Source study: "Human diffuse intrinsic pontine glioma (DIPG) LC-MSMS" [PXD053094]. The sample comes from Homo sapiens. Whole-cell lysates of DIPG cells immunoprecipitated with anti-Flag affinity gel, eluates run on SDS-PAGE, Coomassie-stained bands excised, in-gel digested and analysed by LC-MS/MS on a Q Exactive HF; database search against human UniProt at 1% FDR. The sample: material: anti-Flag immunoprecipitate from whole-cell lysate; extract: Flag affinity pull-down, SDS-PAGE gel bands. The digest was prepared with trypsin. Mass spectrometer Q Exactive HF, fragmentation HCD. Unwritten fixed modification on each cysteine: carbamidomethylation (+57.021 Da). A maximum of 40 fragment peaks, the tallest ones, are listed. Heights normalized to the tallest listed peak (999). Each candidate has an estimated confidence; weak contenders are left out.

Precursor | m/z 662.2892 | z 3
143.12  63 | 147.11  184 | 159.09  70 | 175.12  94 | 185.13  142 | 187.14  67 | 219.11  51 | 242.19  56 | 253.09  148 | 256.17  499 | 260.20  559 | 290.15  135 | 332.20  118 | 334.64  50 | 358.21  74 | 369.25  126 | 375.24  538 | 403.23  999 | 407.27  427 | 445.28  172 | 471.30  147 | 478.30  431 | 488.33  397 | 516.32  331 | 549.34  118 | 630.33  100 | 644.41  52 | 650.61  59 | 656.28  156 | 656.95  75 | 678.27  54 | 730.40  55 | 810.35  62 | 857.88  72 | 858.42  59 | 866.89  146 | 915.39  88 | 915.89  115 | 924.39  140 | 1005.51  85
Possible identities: no reliable match
Precursor neutral mass: 1983.846 Da